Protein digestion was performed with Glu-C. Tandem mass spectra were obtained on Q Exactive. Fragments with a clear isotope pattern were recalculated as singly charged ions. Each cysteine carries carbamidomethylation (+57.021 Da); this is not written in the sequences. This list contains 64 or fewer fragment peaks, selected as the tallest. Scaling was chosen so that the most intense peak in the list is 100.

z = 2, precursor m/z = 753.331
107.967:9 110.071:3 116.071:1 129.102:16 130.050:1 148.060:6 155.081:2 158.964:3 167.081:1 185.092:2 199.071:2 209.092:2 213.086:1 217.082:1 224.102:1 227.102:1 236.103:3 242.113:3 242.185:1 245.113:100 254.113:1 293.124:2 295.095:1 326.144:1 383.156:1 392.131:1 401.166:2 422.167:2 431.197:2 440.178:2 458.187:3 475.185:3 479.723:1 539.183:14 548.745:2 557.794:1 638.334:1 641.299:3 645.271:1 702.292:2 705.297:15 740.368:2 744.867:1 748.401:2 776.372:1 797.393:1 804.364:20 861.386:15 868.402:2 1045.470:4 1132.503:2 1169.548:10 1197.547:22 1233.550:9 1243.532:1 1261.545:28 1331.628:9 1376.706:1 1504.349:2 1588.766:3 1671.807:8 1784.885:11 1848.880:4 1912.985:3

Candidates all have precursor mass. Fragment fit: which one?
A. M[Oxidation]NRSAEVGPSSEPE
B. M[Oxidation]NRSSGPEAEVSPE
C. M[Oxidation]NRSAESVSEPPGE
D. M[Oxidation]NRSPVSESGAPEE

Option A, M[Oxidation]NRSAEVGPSSEPE.

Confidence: 0.99
Peak assignments: y2 at 245.11; b12 at 1261.55; b12-CH4SO at 1197.55; b7 at 804.36; b8 at 861.39; b6 at 705.30; a12 at 1233.55; y1 at 148.06; b10 at 1045.47; b6-CH4SO at 641.30; internal-GPS at 242.11; b11 at 1132.50; b8^2 at 431.20; internal-GP at 155.08; b7-CH4SO at 740.37; y7 at 702.29; internal-PSSE at 401.17; internal-PS at 185.09; internal-SE-H2O at 199.07; b8-CH4SO at 797.39; internal-GPS-H2O at 224.10; internal-SE at 217.08; y2-H2O at 227.10; a7 at 776.37; internal-PS-H2O at 167.08; y1-H2O at 130.05; y6 at 645.27; b9^2 at 479.72; b12-H2O at 1243.53